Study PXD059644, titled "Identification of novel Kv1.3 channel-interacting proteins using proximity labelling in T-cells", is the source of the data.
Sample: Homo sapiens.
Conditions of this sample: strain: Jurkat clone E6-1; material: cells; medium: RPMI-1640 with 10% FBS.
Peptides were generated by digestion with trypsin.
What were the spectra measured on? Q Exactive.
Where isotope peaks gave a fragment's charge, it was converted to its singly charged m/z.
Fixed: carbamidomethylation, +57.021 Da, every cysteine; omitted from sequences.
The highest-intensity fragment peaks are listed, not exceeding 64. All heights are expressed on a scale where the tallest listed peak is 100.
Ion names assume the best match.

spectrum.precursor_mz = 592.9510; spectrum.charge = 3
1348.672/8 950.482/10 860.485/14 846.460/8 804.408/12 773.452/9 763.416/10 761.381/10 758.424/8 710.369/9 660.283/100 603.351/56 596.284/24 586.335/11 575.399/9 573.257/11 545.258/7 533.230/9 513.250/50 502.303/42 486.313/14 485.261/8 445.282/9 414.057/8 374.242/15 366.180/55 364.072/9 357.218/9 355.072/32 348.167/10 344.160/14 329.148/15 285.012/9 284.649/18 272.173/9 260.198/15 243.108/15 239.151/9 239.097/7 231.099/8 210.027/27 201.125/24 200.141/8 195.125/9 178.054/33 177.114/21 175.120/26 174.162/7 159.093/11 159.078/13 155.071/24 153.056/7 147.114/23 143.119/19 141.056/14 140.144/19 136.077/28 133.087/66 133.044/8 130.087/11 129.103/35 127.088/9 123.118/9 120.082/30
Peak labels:
147.114 y1 +K
260.198 y2 +I
374.242 y3 +N
445.282 y4 +A
502.303 y5 +G
603.351 y6 +T
773.452 y8 +GL
860.485 y9 +S
366.180 b3 +DIH
513.250 b4 +F
660.283 b5 +M(+15.99)
129.103 y1-H2O
130.087 y1-NH3
357.218 y3-NH3
348.167 b3-H2O
596.284 b5-CH4SO
201.125 a2
243.108 internal GAN
344.160 internal TGAN
545.258 internal IHFM(+15.99)
120.082 imm F
133.044 imm C(cam)
Plausible peptides:
1) DIHFM(+15.99)PCSGLTGANIK (confidence 0.50)
2) DIHFM(+15.99)PCSGLTGANLK (confidence 0.50)